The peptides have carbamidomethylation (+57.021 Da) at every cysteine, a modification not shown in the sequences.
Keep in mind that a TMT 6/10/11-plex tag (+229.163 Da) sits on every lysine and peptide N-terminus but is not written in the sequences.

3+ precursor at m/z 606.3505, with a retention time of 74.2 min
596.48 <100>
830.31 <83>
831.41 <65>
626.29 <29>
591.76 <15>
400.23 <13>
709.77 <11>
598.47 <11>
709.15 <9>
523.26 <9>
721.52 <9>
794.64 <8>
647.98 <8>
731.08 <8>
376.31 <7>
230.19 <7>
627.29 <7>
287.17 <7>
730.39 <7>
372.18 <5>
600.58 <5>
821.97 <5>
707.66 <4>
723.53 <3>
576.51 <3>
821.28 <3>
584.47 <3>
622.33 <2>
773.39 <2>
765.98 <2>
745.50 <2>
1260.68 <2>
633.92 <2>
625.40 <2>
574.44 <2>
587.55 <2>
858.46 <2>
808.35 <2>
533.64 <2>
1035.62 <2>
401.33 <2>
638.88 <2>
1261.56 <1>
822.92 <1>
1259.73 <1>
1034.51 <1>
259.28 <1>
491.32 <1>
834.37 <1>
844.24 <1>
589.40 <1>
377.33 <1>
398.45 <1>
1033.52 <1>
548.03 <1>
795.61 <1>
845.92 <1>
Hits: no peptide assigned
Neutral mass: 1816.030 Da

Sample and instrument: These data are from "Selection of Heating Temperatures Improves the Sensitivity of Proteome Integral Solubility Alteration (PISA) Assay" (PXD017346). Source organism: Homo sapiens. Experimental condition: material: cell line lysate. Protease used: trypsin. Spectra from Orbitrap Fusion, fragmentation method CID. The fragment scans are low resolution (about ±0.5 m/z).